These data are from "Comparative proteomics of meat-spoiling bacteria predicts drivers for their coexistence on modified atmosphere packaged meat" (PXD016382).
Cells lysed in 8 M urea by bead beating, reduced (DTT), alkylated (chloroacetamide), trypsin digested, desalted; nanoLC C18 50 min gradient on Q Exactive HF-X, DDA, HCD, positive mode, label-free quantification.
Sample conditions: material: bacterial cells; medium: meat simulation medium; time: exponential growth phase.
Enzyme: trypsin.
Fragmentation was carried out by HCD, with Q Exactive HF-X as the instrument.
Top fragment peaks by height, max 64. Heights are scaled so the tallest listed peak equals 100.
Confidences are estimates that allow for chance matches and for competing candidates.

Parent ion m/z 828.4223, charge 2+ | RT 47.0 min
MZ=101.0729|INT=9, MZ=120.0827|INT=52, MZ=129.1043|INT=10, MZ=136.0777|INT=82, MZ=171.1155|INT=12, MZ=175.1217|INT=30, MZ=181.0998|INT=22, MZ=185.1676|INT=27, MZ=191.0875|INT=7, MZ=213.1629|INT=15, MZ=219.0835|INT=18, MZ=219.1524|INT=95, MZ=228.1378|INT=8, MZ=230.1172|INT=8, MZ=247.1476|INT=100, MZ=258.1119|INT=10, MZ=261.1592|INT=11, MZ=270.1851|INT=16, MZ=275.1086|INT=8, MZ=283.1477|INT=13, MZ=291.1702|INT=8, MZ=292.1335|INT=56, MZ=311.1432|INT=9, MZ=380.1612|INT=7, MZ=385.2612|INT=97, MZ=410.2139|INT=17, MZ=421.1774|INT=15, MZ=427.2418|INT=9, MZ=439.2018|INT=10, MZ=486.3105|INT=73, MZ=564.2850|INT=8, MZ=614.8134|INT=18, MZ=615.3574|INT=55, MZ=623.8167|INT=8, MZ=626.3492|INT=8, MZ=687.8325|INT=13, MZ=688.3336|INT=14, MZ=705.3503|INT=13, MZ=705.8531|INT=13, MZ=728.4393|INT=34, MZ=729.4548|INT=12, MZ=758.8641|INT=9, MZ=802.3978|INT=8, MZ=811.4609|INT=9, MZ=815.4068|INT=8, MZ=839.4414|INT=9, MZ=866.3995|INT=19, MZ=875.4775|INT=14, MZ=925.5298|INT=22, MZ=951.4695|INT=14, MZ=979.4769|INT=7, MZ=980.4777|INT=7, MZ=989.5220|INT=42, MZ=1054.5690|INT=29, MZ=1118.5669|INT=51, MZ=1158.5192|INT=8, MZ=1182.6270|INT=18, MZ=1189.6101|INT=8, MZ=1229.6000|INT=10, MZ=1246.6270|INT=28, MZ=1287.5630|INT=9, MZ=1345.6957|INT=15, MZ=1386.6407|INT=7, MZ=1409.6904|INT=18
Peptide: VFYQENM(+15.99)IETPLR
Est. probability: 99%
Other contenders: none
Molecular formula: C74H114N18O23S
Monoisotopic mass: 1654.8025 Da
Bond coverage: 10 of 12
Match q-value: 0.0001
Protein: DNA-directed RNA polymerase subunit epsilon (rnpZA, A0A1D2KQ32)
Precursor neutral mass: 1654.830 Da
Annotated peaks:
MZ=101.0729|INT=9 Imm-Q, MZ=120.0827|INT=52 Imm-F, MZ=129.1043|INT=10 ?, MZ=136.0777|INT=82 Imm-Y, MZ=171.1155|INT=12 ?, MZ=175.1217|INT=30 y1, MZ=181.0998|INT=22 ?, MZ=185.1676|INT=27 ?, MZ=191.0875|INT=7 ?, MZ=213.1629|INT=15 ?, MZ=219.0835|INT=18 ?, MZ=219.1524|INT=95 a2, MZ=228.1378|INT=8 ?, MZ=230.1172|INT=8 int. QE-CO, MZ=247.1476|INT=100 b2, MZ=258.1119|INT=10 int. QE, MZ=261.1592|INT=11 ?, MZ=270.1851|INT=16 ?, MZ=275.1086|INT=8 ?, MZ=283.1477|INT=13 int. FY-CO, MZ=291.1702|INT=8 ?, MZ=292.1335|INT=56 int. YQ, MZ=311.1432|INT=9 int. FY, MZ=380.1612|INT=7 ?, MZ=385.2612|INT=97 y3, MZ=410.2139|INT=17 b3, MZ=421.1774|INT=15 int. YQE, MZ=427.2418|INT=9 ?, MZ=439.2018|INT=10 int. FYQ, MZ=486.3105|INT=73 y4, MZ=564.2850|INT=8 ?, MZ=614.8134|INT=18 y10-H2O(2+), MZ=615.3574|INT=55 y5, MZ=623.8167|INT=8 y10(2+), MZ=626.3492|INT=8 ?, MZ=687.8325|INT=13 ?, MZ=688.3336|INT=14 ?, MZ=705.3503|INT=13 y11(2+), MZ=705.8531|INT=13 y11(2+) isotope, MZ=728.4393|INT=34 y6, MZ=729.4548|INT=12 ?, MZ=758.8641|INT=9 ?, MZ=802.3978|INT=8 ?, MZ=811.4609|INT=9 ?, MZ=815.4068|INT=8 ?, MZ=839.4414|INT=9 ?, MZ=866.3995|INT=19 ?, MZ=875.4775|INT=14 y7, MZ=925.5298|INT=22 y8-CH4SO, MZ=951.4695|INT=14 ?, MZ=979.4769|INT=7 ?, MZ=980.4777|INT=7 ?, MZ=989.5220|INT=42 y8, MZ=1054.5690|INT=29 y9-CH4SO, MZ=1118.5669|INT=51 y9, MZ=1158.5192|INT=8 ?, MZ=1182.6270|INT=18 y10-CH4SO, MZ=1189.6101|INT=8 ?, MZ=1229.6000|INT=10 y10-NH3, MZ=1246.6270|INT=28 y10, MZ=1287.5630|INT=9 ?, MZ=1345.6957|INT=15 y11-CH4SO, MZ=1386.6407|INT=7 ?, MZ=1409.6904|INT=18 y11